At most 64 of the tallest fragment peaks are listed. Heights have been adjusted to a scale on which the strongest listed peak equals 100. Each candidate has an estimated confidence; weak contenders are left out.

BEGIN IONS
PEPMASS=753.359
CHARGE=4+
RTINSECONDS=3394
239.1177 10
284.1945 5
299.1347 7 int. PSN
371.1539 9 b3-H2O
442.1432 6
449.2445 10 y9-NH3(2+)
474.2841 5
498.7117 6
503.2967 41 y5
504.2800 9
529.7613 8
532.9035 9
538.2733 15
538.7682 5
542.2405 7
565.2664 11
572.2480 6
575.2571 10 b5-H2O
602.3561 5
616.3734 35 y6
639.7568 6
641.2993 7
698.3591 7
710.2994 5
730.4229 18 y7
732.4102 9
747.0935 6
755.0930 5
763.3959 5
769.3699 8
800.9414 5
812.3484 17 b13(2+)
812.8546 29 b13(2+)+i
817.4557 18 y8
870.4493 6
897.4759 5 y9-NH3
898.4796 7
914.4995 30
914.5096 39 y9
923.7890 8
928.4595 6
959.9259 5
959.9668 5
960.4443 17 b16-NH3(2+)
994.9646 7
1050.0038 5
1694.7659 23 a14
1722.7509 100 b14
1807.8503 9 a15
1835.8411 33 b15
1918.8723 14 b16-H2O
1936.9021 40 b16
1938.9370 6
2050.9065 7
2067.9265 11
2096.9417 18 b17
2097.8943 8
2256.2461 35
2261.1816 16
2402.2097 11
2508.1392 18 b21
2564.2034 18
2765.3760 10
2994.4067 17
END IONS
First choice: HNHGFMWNEHLGYVLTC[Carbamidomethyl]PSNLGTGLR (0.40); or HNHGFM[Oxidation]WNEHLGFVLTC[Carbamidomethyl]PSNLGTGLR (0.35); or HNHGFMW[Oxidation]NEHLGFVLTC[Carbamidomethyl]PSNLGTGLR (0.05); or HNHGFMWNEH[Oxidation]LGFVLTC[Carbamidomethyl]PSNLGTGLR (0.05)
Precursor neutral mass: 3009.407 Da

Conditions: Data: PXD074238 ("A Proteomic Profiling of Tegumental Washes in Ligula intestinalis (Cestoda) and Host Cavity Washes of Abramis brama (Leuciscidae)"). Conditions of this sample: extract: PBS wash with protease inhibitors. Enzyme used for proteolysis: trypsin. MS/MS acquired on timsTOF Pro.